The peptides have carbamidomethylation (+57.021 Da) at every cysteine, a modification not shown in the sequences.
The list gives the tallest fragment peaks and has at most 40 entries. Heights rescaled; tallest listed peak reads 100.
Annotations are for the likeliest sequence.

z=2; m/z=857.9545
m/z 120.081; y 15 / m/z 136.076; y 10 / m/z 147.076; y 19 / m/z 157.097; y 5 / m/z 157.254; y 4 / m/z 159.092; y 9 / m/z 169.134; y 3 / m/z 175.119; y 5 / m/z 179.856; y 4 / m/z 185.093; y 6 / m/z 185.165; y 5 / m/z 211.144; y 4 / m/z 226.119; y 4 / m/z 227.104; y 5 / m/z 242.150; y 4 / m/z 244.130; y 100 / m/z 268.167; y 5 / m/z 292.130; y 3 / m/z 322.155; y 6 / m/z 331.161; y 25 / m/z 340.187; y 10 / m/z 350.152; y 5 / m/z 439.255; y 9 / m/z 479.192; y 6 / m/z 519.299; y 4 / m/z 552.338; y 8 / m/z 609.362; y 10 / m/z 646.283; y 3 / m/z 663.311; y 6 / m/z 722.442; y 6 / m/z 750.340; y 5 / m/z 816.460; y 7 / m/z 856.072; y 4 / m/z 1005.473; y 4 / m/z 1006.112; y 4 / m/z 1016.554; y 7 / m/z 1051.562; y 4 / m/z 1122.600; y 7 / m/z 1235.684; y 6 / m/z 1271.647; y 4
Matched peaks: 147.08 y1+ +Q | 244.13 y2+ +P | 331.16 y3+ +S | 268.17 b3+ +GLP | 609.36 b6+ +LEV | 722.44 b7+ +I | 226.12 y2-H2O+ | 227.10 y2-NH3+ | 157.10 internal SP-CO | 185.09 internal SP | 211.14 internal LP | 242.15 internal QI | 292.13 internal YQ | 340.19 internal PLE | 439.26 internal PLEV | 552.34 internal PLEVI | 136.08 imm Y
Sequences that fit:
1) GLPLEVISNGYQISPQ (strong, 90%)
Modified residues: none; Chemical formula: C77H123N19O25; Theoretical neutral mass: 1713.8938 Da; Mass error: +0.4 ppm; Explained intensity: 65%; Cleavage: one end was not made by the enzyme; Residues whose order the peaks leave open: G1-P3, L4-V6, S8-I13

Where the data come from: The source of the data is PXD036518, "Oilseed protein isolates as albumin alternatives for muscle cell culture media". Sample details: organism: Brassica napus; material: rapeseed protein isolate; extract: alkaline extraction, acid precipitation, soluble at pH 7.2, ultrafiltration 3 kDa. Digestion enzyme: trypsin. Run on Orbitrap Exploris 480, fragmented with HCD.